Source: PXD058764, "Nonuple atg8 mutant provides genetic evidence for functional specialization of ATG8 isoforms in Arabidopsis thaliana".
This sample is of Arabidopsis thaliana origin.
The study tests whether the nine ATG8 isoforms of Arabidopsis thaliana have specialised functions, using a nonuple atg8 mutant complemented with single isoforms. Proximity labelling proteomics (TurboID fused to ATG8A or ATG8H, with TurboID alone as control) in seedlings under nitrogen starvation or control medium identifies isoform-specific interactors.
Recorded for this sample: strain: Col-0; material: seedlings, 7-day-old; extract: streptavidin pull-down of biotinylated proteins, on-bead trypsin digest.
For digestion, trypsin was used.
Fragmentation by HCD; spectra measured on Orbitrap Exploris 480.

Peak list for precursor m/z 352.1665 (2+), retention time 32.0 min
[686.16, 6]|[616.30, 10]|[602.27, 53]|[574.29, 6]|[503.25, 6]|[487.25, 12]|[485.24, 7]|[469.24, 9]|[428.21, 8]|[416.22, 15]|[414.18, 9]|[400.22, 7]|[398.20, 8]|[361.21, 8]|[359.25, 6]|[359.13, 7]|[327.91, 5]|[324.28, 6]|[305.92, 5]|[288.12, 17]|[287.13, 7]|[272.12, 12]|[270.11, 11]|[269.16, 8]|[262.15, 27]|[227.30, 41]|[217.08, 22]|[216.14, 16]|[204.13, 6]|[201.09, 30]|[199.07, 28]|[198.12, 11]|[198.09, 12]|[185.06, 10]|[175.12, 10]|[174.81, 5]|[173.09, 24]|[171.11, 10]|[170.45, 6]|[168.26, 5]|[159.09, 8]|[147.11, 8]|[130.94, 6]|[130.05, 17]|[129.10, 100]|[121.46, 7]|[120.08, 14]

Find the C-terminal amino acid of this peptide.
Glycine [G].

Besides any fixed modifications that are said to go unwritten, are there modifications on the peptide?
None to report.

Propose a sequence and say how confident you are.
EASKPDG
Probability correct: 95%
Also possible: nothing close

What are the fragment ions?
173.09 a2; 201.09 b2; 270.11 b3-H2O; 288.12 b3; 398.20 b4-H2O; 416.22 b4; 485.24 y5-H2O; 503.25 y5; 574.29 y6